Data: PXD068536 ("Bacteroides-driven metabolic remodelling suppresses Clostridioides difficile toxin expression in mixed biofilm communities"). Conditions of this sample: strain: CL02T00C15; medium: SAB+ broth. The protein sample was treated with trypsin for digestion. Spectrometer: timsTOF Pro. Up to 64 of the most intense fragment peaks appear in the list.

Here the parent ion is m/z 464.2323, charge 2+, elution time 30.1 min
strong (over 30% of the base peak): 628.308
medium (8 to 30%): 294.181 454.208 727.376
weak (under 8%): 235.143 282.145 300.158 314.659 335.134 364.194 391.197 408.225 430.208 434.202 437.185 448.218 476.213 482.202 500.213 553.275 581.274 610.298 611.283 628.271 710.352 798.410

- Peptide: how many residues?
  It has 8 residues.

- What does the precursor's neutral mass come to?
  926.450 Da; that is (m/z − 1.00728) times 2.

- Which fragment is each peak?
  294.181,y2
408.225,y3
628.308,y5
314.659,y5(2+)
727.376,y6
364.194,y6(2+)
798.410,y7
300.158,b3
391.197,y3-NH3
448.218,y4-NH3
611.283,y5-NH3
710.352,y6-NH3
282.145,b3-H2O
335.134,internal-YGN
434.202,internal-VYGN
482.202,internal-YGNF

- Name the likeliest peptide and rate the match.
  {"EAVYGNFK": "high, 99%"}

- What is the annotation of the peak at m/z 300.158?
  The ion b3 gives the peak at m/z 300.158; it corresponds to the first 3 residues (EAV), charge 1+.

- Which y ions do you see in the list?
  y2, y3, y5, y6 and y7.

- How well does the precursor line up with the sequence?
  Computed m/z 464.2322, giving +0.3 ppm error.

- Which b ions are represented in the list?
  b3.